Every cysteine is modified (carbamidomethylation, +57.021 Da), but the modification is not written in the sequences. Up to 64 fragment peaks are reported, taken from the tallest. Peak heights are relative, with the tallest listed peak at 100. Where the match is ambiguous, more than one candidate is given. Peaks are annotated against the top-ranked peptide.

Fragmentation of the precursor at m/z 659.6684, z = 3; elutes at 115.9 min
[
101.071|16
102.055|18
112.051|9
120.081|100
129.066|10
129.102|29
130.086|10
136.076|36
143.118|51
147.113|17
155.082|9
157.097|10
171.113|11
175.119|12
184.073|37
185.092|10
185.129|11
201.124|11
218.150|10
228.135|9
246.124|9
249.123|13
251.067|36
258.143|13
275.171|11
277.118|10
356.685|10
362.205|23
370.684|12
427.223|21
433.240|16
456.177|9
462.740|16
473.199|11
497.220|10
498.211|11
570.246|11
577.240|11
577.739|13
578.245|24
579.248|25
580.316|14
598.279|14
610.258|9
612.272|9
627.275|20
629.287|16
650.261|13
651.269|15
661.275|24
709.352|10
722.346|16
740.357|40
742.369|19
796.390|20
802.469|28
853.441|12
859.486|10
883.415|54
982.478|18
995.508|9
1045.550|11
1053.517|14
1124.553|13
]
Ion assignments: 147.113 = y(1) +K | 275.171 = y(2) +Q | 362.205 = y(3) +S | 433.240 = y(4) +A | 580.316 = y(5) +F | 709.352 = y(6) +E | 796.390 = y(7) +S | 883.415 = y(8) +S | 982.478 = y(9) +V | 1053.517 = y(10) +A | 1124.553 = y(11) +A | 473.199 = b(4) | 570.246 = b(5) +P | 627.275 = b(6) +G | 740.357 = b(7) +I | 853.441 = b(8) +I | 995.508 = b(10) +AA | 129.102 = y(1)-H2O | 130.086 = y(1)-NH3 | 258.143 = y(2)-NH3 | 456.177 = b(4)-NH3 | 610.258 = b(6)-NH3 | 722.346 = b(7)-H2O | 101.071 = a(1) | 143.118 = internal-GI-CO | 155.082 = internal-PG | 171.113 = internal-GI | 185.129 = internal-IA | 249.123 = internal-EF-CO | 277.118 = internal-EF | 102.055 = imm. E | 120.081 = imm. F
Best match: QTDQPGIIAAVSSEFASQK
Confidence: firm
Mods: none
Formula: C85H137N23O31
Explained intensity: 56%
Bonds covered: 15 of 18
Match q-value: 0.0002
Source protein: D-3-phosphoglycerate dehydrogenase (D9Q98_005375, A0A9D4YW19)
Location: 542-560
Neutral mass: 1975.983 Da
Residues the ladder does not order: Q1-Q4

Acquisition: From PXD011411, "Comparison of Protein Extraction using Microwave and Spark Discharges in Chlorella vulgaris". This one is from Chlorella vulgaris. Conditions of this sample: material: whole cells; treatment: spark discharge; extract: pellet; time: directly processed. Proteolysis: trypsin. Acquisition: HCD on Q Exactive.